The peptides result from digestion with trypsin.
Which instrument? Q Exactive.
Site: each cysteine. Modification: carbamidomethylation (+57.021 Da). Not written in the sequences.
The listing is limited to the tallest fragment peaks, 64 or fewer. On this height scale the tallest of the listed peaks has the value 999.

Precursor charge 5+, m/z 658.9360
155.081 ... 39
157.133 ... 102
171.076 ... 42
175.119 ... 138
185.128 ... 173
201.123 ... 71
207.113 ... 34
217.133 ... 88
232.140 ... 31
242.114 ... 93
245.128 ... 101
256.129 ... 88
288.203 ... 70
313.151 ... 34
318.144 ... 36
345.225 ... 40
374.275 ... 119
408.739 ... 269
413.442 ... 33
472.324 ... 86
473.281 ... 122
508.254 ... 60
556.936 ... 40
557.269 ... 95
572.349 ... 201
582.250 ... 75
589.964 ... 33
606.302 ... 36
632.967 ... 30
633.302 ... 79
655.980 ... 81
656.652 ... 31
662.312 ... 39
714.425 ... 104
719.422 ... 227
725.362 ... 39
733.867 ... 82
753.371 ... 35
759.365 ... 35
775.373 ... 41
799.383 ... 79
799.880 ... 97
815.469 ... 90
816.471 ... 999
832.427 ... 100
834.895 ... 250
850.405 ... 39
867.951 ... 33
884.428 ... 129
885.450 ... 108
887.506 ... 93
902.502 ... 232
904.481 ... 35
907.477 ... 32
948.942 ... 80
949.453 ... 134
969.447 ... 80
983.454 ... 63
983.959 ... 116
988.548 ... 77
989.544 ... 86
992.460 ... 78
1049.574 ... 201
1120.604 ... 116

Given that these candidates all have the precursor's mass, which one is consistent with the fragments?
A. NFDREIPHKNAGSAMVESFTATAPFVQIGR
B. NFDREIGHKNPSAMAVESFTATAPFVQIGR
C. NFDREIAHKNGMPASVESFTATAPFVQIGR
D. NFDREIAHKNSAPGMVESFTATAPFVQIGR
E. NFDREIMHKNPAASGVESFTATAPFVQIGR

Answer: B, NFDREIGHKNPSAMAVESFTATAPFVQIGR. Number of matched b and y ions: 19 for A, 22 for B, 19 for C, 19 for D and 18 for E.

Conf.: almost certain, 99%
Labelled peaks: y(1) = 175.119, PF-CO internal = 217.133, y(2) = 232.140, PF internal = 245.128, PSA internal = 256.129, y(3) = 345.225, y(7)++ = 408.739, y(4) = 473.281, b(15)+++ = 556.936, y(5) = 572.349, b(16)+++ = 589.964, b(10)++ = 606.302, b(17)+++ = 632.967, y(6) = 719.422, b(13)++ = 733.867, b(6) = 775.373, b(14)++ = 799.383, b(14)++ 13C = 799.880, y(7) = 816.471, b(15)++ = 834.895, b(16)++ = 884.428, y(8) = 887.506, b(17)++ = 948.942, b(8) = 969.447, b(18)-H2O++ = 983.454, b(18)-NH3++ = 983.959, y(9) = 988.548, y(9) 13C = 989.544, b(18)++ = 992.460